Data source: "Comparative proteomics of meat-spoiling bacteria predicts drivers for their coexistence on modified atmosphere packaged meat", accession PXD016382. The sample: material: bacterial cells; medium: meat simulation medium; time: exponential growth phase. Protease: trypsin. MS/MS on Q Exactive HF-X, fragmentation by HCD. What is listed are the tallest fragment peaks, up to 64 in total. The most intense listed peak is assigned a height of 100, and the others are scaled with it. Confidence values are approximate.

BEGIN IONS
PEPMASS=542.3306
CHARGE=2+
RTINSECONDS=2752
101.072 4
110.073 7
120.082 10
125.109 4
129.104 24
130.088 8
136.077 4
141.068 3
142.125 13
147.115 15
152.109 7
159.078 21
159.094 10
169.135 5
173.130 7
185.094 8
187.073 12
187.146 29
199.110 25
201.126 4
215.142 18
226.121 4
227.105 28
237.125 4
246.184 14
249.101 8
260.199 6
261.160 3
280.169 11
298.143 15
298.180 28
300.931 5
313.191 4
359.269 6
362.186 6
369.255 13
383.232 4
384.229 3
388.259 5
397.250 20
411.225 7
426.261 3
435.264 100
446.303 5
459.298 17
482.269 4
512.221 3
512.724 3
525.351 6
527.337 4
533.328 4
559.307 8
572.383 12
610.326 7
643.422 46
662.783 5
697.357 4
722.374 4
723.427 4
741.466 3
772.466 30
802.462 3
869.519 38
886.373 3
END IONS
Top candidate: LTPEAIAQLK
ID confidence: very strong, 99%
Next best: none close
Modified residues: none
Chemical formula: C49H86N12O15
Share of listed intensity explained: 60%
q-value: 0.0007
Neutral mass: 1082.647 Da
Order not shown by the fragments: L1-T2
Peak assignments: immonium Q (101.072), y1-H2O (129.104), y1-NH3 (130.088), y1 (147.115), a2 (187.146), TP internal (199.110), b2 (215.142), PE internal (227.105), y2 (260.199), PEA internal (298.143), IAQ internal (313.191), AIAQ internal (384.229), y3 (388.259), y8-H2O++ (426.261), y8++ (435.264), y4 (459.298), PEAIA internal (482.269), parent-H2O++ (533.328), y5 (572.383), PEAIAQ internal (610.326), y6 (643.422), y7 (772.466), y8 (869.519)